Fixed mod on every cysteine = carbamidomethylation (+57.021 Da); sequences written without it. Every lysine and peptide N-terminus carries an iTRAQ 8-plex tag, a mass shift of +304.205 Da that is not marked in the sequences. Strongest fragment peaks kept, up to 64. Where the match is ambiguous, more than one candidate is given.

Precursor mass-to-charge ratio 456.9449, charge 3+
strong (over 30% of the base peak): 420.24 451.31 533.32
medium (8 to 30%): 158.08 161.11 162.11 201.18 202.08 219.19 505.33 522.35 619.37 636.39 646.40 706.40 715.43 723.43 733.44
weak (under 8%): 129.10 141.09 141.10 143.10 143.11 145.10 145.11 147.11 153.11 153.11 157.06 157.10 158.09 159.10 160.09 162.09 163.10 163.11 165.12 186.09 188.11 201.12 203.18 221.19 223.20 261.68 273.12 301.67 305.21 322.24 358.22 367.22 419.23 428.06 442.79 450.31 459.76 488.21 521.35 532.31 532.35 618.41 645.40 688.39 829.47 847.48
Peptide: DLLSNAK
Confidence: near certain
Next best: none
Modifications: only the fixed ones | Calculated mass: 1367.8234 Da | Precursor mass error: -7.7 ppm | Bond coverage: 6 of 6 | Neutral mass: 1367.813 Da
Annotation: 451.31 -> y1, 522.35 -> y2, 261.68 -> y2^2, 636.39 -> y3, 723.43 -> y4, 420.24 -> b1, 533.32 -> b2, 646.40 -> b3, 733.44 -> b4, 847.48 -> b5, 619.37 -> y3-NH3, 706.40 -> y4-NH3, 715.43 -> b4-H2O, 829.47 -> b5-H2O, 505.33 -> a2, 618.41 -> a3, 158.09 -> internal NA-CO, 186.09 -> internal NA, 201.12 -> internal LS, 202.08 -> internal SN, 273.12 -> internal SNA, 305.21 -> tag ion

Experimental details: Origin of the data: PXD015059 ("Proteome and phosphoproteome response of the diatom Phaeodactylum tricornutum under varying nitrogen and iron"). Sample from Phaeodactylum tricornutum. The sample: material: cells; fraction: fraction 4. Note that the instrument was LTQ Orbitrap Velos.